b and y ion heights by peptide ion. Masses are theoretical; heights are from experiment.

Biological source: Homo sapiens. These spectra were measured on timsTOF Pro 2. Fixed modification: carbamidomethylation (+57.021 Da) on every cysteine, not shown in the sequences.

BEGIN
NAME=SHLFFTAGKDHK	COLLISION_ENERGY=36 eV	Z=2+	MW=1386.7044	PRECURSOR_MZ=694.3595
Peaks
225.098(147) = b2 | 284.172(368) = y2 | 338.182(853) = b3
399.199(485) = y3 | 485.251(162) = b4 | 584.315(691) = y5
632.319(1000) = b5 | 655.352(632) = y6 | 733.367(368) = b6
756.400(323) = y7 | 903.468(353) = y8 | 1050.537(956) = y9
1104.547(485) = b10 | 1163.621(721) = y10
END

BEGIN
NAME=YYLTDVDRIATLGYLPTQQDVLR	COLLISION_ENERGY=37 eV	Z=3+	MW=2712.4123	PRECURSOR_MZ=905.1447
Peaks
327.134(348) = b2 | 387.271(884) = y3 | 440.218(145) = b3
478.762(942) = y8(2+) | 513.748(565) = b8(2+) | 535.304(420) = y9(2+)
656.333(681) = b11(2+) | 741.385(420) = b13(2+) | 822.917(145) = b14(2+)
844.473(174) = y15(2+) | 956.516(1000) = y8 | 1029.571(753) = y18(2+)
1042.539(348) = b18(2+) | 1069.600(377) = y9 | 1087.084(145) = y19(2+)
1137.608(319) = y20(2+) | 1139.573(348) = b9 | 1194.150(174) = y21(2+)
1210.610(594) = b10 | 1232.663(159) = y10 | 1311.658(580) = b11
1644.827(333) = b14
END

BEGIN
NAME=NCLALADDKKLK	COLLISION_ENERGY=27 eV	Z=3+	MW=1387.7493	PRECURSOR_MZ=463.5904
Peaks
260.197(451) = y2 | 275.081(792) = b2 | 316.211(805) = y5(2+)
388.165(695) = b3 | 388.292(390) = y3 | 409.243(756) = y7(2+)
459.202(317) = b4 | 465.785(463) = y8(2+) | 501.303(1000) = y9(2+)
516.387(585) = y4 | 557.845(708) = y10(2+) | 565.287(134) = b10(2+)
572.286(378) = b5 | 631.414(951) = y5 | 637.860(342) = y11(2+)
746.441(817) = y6 | 817.478(732) = y7 | 930.562(427) = y8
1001.599(305) = y9
END

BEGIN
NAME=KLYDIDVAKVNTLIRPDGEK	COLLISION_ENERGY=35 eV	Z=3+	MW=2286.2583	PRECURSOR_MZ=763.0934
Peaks
242.186(321) = b2 | 333.177(564) = y3 | 520.277(308) = b4
545.257(346) = y5 | 571.812(359) = y10(2+) | 621.346(372) = y11(2+)
633.361(1000) = b5 | 685.394(385) = y12(2+) | 701.358(141) = y6
720.912(333) = y13(2+) | 748.388(500) = b6 | 770.446(141) = y14(2+)
814.442(269) = y7 | 827.960(718) = y15(2+) | 847.456(526) = b7
872.012(526) = b15(2+) | 884.502(295) = y16(2+) | 918.493(321) = b8
927.526(128) = y8 | 1006.562(141) = b18(2+) | 1023.547(128) = y18(2+)
1028.573(256) = y9 | 1071.084(667) = b19(2+) | 1080.089(128) = y19(2+)
1142.616(321) = y10 | 1145.656(397) = b10 | 1241.685(167) = y11
1440.817(333) = y13
END